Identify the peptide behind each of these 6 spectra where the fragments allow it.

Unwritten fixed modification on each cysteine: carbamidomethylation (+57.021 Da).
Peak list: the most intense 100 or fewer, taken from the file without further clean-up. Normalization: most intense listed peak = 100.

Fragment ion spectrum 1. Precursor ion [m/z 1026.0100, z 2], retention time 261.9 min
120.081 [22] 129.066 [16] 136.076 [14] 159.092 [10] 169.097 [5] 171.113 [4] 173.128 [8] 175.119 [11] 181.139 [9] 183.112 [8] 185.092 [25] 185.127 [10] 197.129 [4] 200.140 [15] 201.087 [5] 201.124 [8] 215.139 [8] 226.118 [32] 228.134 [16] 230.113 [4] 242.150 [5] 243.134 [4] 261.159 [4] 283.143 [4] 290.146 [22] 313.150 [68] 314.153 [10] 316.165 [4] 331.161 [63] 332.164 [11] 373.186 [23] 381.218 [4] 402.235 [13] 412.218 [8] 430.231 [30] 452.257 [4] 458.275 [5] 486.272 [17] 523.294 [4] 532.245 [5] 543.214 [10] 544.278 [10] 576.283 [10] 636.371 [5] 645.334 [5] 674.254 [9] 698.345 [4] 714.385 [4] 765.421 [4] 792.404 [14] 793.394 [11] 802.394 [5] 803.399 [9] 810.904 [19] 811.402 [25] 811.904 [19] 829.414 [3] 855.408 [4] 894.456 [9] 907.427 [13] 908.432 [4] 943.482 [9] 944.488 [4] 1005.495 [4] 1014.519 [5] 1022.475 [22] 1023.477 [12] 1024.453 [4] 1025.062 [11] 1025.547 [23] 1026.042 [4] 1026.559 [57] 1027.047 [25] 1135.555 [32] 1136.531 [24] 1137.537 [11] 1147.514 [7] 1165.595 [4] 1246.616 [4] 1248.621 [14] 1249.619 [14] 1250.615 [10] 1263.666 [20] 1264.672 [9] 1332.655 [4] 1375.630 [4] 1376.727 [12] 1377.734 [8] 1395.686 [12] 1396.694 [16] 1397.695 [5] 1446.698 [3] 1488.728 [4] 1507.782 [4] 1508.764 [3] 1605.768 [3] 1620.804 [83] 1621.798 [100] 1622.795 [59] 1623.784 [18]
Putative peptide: TTQVPQ[Deamidated]FILDDFIQNDR
Confidence in the match: 0.95
Alternative assignments: n/a
Species: Homo sapiens; Precursor neutral mass: 2050.005 Da; Stretches of unproven order: T1-Q3, P5-Q6, Q14-N15
Identified fragments: y13 1621.798, b3-H2O 313.150, b3 331.161, y13 13C 1622.795, y9 1135.555, b4 430.231, y13++ 811.402, b2-H2O 185.092, y8 1022.475, y2 290.146, F immonium 120.081, y13++ 13C 811.904, internal-QV 228.134, y11 13C 1396.694, internal-QV-CO 200.140, y6 792.404, y10 1248.621, y10 13C 1249.619, a4 402.235, y7 907.427, y8 13C 1023.477, y11 1395.686, y1 175.119, b3 13C 332.164, y10 13C2 1250.615, b3-H2O 13C 314.153, b7 803.399, b4-H2O 412.218, internal-IQ 242.150, y13-H2O++ 802.394, y11 13C2 1397.695, y4 532.245, y5 645.334, internal-VP 197.129, y7 13C 908.432, internal-TQ 230.113, internal-FI 261.159, y11++ 698.345

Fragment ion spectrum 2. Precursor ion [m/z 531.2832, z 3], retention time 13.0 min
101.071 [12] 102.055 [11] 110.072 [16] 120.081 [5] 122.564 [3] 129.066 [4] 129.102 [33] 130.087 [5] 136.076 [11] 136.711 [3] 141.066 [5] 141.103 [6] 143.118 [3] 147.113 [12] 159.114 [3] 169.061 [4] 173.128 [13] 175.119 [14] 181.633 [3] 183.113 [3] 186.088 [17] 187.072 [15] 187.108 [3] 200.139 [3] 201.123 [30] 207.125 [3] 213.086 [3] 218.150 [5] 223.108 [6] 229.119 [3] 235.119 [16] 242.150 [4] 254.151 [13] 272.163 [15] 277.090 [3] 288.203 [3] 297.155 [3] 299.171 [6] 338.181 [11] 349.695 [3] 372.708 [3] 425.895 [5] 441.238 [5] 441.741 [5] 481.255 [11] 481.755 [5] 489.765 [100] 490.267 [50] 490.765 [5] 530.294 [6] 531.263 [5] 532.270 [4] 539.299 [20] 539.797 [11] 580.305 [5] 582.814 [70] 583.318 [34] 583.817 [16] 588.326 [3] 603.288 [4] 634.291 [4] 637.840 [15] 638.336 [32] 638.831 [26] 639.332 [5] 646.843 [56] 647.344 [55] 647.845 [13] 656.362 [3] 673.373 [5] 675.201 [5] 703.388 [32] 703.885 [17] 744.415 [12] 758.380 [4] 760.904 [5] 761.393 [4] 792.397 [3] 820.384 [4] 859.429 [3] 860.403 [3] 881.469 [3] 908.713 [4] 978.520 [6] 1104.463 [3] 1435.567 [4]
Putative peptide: AN[Deamidated]LQSVPHASASRPR
Confidence in the match: 0.65
Alternative assignments: ANLQSVPHASASRPR at M+1 (confidence 0.35)
The extra dalton could be deamidation or an isotope peak.
Species: Homo sapiens; Precursor neutral mass: 1590.828 Da
Identified fragments for the first candidate: y9++ 489.765, y11++ 582.814, y12++ 646.843, y12++ 13C 647.344, y9++ 13C 490.267, y11++ 13C 583.318, y13++ 703.388, y12-NH3++ 638.336, internal-N[Deamidated]L-CO 201.123, y10++ 539.299, y13++ 13C 703.885, y11++ 13C2 583.817, H immonium 110.072, internal-PH 235.119, a3 272.163, y12-H2O++ 637.840, b2 187.072, y1 175.119, y12++ 13C2 647.845, y7 744.415, Q immonium 101.071, y10++ 13C 539.797, y9-NH3++ 481.255, y9 978.520, y14++ 760.904, y9-NH3++ 13C 481.755, y6 673.373, y8++ 13C 441.741, y9++ 13C2 490.765, y8++ 441.238, internal-LQ 242.150, b2-H2O 169.061, y8 881.469, internal-PH-CO 207.125, y7++ 372.708, internal-SV-CO 159.114, internal-SV 187.108, internal-N[Deamidated]L 229.119

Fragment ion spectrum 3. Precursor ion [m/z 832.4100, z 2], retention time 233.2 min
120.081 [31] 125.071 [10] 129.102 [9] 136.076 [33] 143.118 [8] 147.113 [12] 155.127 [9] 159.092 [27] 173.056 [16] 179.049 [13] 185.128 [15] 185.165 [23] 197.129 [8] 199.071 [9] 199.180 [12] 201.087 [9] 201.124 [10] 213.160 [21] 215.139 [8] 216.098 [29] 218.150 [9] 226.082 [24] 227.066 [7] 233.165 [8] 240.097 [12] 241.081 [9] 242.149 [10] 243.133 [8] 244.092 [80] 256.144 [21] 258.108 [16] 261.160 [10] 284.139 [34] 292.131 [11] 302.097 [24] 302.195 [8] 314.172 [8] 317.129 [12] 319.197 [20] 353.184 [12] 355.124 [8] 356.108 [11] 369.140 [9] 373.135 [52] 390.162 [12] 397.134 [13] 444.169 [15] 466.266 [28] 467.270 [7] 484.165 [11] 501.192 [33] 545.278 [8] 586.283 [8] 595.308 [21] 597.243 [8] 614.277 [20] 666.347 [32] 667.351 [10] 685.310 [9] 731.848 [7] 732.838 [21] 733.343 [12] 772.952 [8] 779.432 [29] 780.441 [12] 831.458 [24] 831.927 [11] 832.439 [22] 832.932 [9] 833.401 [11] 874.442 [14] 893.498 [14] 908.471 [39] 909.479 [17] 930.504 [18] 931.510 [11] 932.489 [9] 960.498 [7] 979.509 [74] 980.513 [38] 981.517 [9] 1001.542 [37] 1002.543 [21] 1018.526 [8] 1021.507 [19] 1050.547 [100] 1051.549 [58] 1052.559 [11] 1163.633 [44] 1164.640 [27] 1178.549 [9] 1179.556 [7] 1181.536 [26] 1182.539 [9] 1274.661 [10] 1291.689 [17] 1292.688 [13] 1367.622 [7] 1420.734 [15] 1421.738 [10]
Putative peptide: NQ[Deamidated]EQLAAELAEFTAK
Confidence in the match: 0.75
Alternative assignments: N[Deamidated]QEQLAAELAEFTAK (confidence 0.15)
Same sequence; the site is what is uncertain.
Species: Homo sapiens; Precursor neutral mass: 1662.805 Da
Identified fragments for the first candidate: y10 1050.547, b2 244.092, y9 979.509, y10 13C 1051.549, b3 373.135, y11 1163.633, y8 908.471, y9 13C 980.513, b4 501.192, y6 666.347, F immonium 120.081, a2 216.098, y7 779.432, y4 466.266, y11 13C 1164.640, b11-NH3 1181.536, b2-H2O 226.082, y5 595.308, b5 614.277, y3 319.197, y12 1291.689, y8 13C 909.479, internal-EQ 258.108, internal-LA 185.128, y13 1420.734, y12 13C 1292.688, y7 13C 780.441, y1 147.113, internal-EQ-H2O 240.097, b3-NH3 356.108, y10 13C2 1052.559, b4-NH3 484.165, internal-QL 242.149, y2-NH3 201.124, y6 13C 667.351, y12-NH3 1274.661, y13 13C 1421.738, y2 218.150, b6 685.310, b11-NH3 13C 1182.539, y1-H2O 129.102, y9 13C2 981.517, internal-AE 201.087, internal-EL-CO 215.139, internal-EL 243.133, b3-H2O 355.124, internal-AEL 314.172, a5 586.283, y4 13C 467.270, b2-NH3 227.066

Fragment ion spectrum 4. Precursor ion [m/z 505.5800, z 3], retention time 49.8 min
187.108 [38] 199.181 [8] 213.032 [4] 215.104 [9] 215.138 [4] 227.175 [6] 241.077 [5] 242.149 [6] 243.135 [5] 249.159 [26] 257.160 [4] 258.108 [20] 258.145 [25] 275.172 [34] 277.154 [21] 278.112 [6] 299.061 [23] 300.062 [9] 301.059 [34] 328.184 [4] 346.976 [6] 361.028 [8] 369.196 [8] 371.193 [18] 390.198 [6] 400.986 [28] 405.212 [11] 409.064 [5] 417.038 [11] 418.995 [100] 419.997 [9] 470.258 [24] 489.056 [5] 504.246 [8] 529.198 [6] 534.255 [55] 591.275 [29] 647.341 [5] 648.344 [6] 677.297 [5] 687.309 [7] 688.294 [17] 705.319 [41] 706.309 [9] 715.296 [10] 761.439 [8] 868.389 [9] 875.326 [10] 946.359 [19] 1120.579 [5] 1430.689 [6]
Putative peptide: YLQEIYNSNN[Deamidated]QK
Confidence in the match: 0.90
Alternative assignments: n/a
Species: Homo sapiens; Precursor neutral mass: 1513.718 Da; Stretches of unproven order: Y1-L2, S8-N9, Q11-K12
Identified fragments: b4 534.255, y6 705.319, y2 275.172, y5 591.275, a2 249.159, y2-NH3 258.145, b2 277.154, internal-LQE 371.193, y6-NH3 688.294, b3 405.212, y7 868.389, y6-H2O 687.309, y3 390.198, b5 647.341, y2-H2O 257.160
Likely co-fragmented peptide: DVLLEACCADGHR (3+, m/z 505.89): b2 215.104, b3 328.184, y6 715.296, y7 875.326, y8 946.359

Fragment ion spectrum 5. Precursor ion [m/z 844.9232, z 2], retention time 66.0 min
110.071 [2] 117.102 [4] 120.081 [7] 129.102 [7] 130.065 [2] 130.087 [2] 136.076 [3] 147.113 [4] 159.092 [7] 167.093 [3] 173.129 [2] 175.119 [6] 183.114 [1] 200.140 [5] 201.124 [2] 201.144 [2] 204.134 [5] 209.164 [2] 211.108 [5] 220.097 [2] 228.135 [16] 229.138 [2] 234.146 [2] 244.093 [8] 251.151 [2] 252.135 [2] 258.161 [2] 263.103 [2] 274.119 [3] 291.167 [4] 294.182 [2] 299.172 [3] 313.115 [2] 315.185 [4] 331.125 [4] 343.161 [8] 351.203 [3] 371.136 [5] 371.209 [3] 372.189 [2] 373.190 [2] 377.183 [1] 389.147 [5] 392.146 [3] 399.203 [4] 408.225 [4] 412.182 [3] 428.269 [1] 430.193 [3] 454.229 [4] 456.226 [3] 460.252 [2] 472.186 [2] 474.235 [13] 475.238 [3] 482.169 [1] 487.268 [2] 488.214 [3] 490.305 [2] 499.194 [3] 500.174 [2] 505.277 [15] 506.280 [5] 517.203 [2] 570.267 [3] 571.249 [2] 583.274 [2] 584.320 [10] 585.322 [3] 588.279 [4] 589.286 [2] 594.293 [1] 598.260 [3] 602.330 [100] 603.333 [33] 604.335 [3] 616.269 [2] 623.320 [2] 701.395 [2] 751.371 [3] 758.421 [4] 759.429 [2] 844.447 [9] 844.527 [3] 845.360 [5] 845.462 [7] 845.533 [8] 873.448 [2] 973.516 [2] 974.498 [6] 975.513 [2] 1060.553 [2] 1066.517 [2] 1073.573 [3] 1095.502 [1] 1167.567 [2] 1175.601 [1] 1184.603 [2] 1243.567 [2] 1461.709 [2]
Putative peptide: VQDSWVTN[Deamidated]GVPPGFGK
Confidence in the match: 0.90
Alternative assignments: n/a
Species: Homo sapiens; Precursor neutral mass: 1687.832 Da; Stretches of unproven order: V1-Q2
Identified fragments: y6 602.330, y6 13C 603.333, b2 228.135, y5 505.277, internal-SWVT 474.235, b3 343.161, internal-QD 244.093, F immonium 120.081, y1-H2O 129.102, W immonium 159.092, y10 974.498, a2 200.140, y2 204.134, internal-DSW 389.147, internal-DSW-H2O 371.136, b2-NH3 211.108, y5 13C 506.280, internal-PPGF 399.203, internal-QDS 331.125, y8 758.421, y4 408.225, a5 588.279, y1 147.113, y11 1073.573, internal-SWVT 13C 475.238, y6 13C2 604.335, b4 430.193, internal-PPGFG 456.226, internal-DSWV 488.214, b5-H2O 598.260, y3 351.203, b4-H2O 412.182, internal-SW 274.119, internal-VT 201.124, y9 873.448, internal-PPG 252.135, b2 13C 229.138, y1-NH3 130.087, y7 701.395, internal-VT-CO 173.129, a5 13C 589.286, internal-QDSW 517.203, b5 616.269, internal-QDS-H2O 313.115, internal-SWV 373.190, y14 1461.709, y8 13C 759.429, a2 13C 201.144, internal-VPP 294.182, internal-VT-H2O 183.114

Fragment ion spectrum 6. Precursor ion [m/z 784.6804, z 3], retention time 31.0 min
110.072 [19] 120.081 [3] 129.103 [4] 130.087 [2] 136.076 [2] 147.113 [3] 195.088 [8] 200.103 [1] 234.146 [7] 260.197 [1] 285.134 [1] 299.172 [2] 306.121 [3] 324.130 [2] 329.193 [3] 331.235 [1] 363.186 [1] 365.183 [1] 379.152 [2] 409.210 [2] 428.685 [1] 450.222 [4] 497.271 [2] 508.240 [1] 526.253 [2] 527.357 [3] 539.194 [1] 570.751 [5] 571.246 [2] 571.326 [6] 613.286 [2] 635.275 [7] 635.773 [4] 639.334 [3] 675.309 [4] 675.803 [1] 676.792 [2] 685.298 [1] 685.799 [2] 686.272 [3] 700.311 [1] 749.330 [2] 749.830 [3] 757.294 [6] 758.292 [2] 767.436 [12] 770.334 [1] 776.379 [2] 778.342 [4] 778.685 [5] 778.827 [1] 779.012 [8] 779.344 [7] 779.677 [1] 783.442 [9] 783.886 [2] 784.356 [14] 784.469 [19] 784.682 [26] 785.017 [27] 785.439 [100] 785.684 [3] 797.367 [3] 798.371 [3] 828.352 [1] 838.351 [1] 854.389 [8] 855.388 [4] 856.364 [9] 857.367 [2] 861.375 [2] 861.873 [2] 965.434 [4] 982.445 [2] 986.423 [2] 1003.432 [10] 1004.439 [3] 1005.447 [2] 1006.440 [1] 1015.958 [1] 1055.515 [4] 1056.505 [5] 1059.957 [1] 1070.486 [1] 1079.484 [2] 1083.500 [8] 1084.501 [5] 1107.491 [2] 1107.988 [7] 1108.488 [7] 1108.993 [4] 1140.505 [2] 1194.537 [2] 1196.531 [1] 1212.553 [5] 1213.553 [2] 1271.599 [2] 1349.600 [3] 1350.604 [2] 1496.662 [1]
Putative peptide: HGESGSMAVFHQ[Deamidated]TQGPSYSESK
Confidence in the match: 0.99
Alternative assignments: n/a
Species: Homo sapiens; Precursor neutral mass: 2351.019 Da; Stretches of unproven order: S4-M7
Identified fragments: precursor+++ 13C 785.017, precursor+++ 784.682, H immonium 110.072, b10 1003.432, b9 856.364, precursor-NH3+++ 779.012, y10 1083.500, b2 195.088, y8 854.389, y2 234.146, y21++ 13C 1108.488, precursor-NH3+++ 13C 779.344, b12++ 635.275, y21++ 1107.988, b8 757.294, y10 13C 1084.501, y11 1212.553, b11++ 570.751, y1-H2O 129.103, b15++ 778.342, y12++ 675.309, y4 450.222, y21++ 13C2 1108.993, y9-NH3 965.434, y8 13C 855.388, b12++ 13C 635.773, F immonium 120.081, y7 797.367, b3-H2O 306.121, b10 13C 1004.439, y1 147.113, b7 686.272, b14++ 749.830, y7 13C 798.371, y12 1349.600, Y immonium 136.076, y5 613.286, b17-NH3++ 861.873, b9 13C 857.367, y9 982.445, y11-H2O 1194.537, y11 13C 1213.553, b8 13C 758.292, b3 324.130, b19-H2O++ 986.423, b8++ 379.152, b17-H2O++ 861.375, b13++ 685.799, b13-H2O++ 676.792, y1-NH3 130.087, b10 13C2 1005.447, y20++ 1079.484, y12 13C 1350.604, b11 1140.505, b20++ 1059.957, internal-FH 285.134, y20-H2O++ 1070.486, y6 700.311, b9++ 428.685, b9-H2O 838.351, precursor-NH3+++ 13C2 779.677, y3 363.186, y13 1496.662

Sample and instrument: Sample from Homo sapiens. Enzymatic digestion was performed using trypsin. The fragments were produced by HCD.